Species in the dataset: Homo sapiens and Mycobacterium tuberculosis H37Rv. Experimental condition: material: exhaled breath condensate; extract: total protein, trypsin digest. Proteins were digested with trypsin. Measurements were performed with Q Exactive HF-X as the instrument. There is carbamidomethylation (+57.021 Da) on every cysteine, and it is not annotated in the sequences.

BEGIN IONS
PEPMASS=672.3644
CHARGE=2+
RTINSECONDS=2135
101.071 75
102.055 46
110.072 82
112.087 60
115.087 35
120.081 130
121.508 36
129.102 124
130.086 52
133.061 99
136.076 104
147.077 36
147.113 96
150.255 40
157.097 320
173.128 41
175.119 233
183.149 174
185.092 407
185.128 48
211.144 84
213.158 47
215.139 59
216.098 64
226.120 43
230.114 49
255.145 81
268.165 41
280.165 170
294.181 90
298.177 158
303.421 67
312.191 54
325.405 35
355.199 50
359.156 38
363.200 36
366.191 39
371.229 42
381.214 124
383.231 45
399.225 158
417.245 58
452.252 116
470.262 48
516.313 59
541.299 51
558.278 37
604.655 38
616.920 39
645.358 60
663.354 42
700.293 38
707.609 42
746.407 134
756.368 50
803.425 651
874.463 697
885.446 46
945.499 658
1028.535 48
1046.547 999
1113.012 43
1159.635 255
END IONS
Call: SPITAAGTEVIER (secure)
Modifications: none
Precursor error: +3.7 ppm
Intensity explained: 78%
Protein's organism: Mycobacterium tuberculosis
Order not shown by the fragments: S1-P2, I11-E12
Fragment assignments:
m/z 175.119: y1
m/z 417.245: y3
m/z 516.313: y4
m/z 645.358: y5
m/z 746.407: y6
m/z 803.425: y7
m/z 874.463: y8
m/z 945.499: y9
m/z 1046.547: y10
m/z 1159.635: y11
m/z 185.092: b2
m/z 298.177: b3
m/z 399.225: b4
m/z 470.262: b5
m/z 541.299: b6
m/z 1028.535: y10-H2O
m/z 280.165: b3-H2O
m/z 381.214: b4-H2O
m/z 452.252: b5-H2O
m/z 157.097: a2
m/z 371.229: a4
m/z 663.354: p-H2O(2+)
m/z 183.149: internal-PI-CO
m/z 211.144: internal-PI
m/z 213.158: internal-VI
m/z 215.139: internal-IT
m/z 230.114: internal-AGT
m/z 294.181: internal-PIT-H2O
m/z 312.191: internal-PIT
m/z 359.156: internal-AGTE
m/z 383.231: internal-PITA
m/z 102.055: immonium E
m/z 112.087: immonium R-NH3